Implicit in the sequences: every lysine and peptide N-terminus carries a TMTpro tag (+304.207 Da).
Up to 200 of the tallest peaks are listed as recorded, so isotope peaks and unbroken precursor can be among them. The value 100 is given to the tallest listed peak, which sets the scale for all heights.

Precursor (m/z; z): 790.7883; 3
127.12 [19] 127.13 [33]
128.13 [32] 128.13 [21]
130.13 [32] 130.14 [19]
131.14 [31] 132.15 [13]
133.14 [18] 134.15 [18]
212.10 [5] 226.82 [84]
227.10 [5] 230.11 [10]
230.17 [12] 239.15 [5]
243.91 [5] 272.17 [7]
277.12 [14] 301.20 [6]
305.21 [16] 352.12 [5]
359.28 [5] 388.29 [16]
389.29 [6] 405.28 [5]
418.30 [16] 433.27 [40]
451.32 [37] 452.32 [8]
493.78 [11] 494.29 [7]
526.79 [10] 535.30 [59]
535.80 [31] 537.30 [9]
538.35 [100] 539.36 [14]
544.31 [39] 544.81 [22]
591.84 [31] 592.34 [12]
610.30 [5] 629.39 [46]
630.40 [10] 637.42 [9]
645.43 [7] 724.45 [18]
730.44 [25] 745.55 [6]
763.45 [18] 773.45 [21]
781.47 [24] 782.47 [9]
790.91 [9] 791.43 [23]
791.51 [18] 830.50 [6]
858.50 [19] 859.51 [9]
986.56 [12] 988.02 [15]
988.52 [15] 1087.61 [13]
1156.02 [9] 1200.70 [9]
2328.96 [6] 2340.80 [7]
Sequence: QPVTQQTLFELGSVSK
Confidence: high, 99%
PTMs: only the fixed ones; Molecular formula: C94[13C]14H178N22[15N]4O32; Monoisotopic mass: 2369.3452 Da; Error: -0.9 ppm; Intensity explained: 55%; Residues whose order the peaks leave open: P2-V3, F9-L11
Identified fragments: 538.35 y2+, 629.39 b3+, 433.27 b1+, 451.32 y1+, 127.13 reporter ion, 128.13 reporter ion, 130.13 reporter ion, 131.14 reporter ion, 730.44 b4+, 781.47 y5+, 128.13 reporter ion, 858.50 b5+, 130.14 reporter ion, 127.12 reporter ion, 134.15 reporter ion, 133.14 reporter ion, 724.45 y4+, 305.21 intact tag, 277.12 internal-FE, 539.36 y2+ isotope, 1087.61 b7+, 132.15 reporter ion, 986.56 b6+, 630.40 b3+ isotope, 230.11 internal-TQ, 637.42 y3+, 859.51 b5+ isotope, 1200.70 b8+, 782.47 y5+ isotope, 452.32 y1+ isotope, 830.50 a5+, 405.28 a1+, 212.10 internal-TQ-H2O

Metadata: Peptides were produced with trypsin as the protease. The instrument used was Orbitrap Fusion Lumos.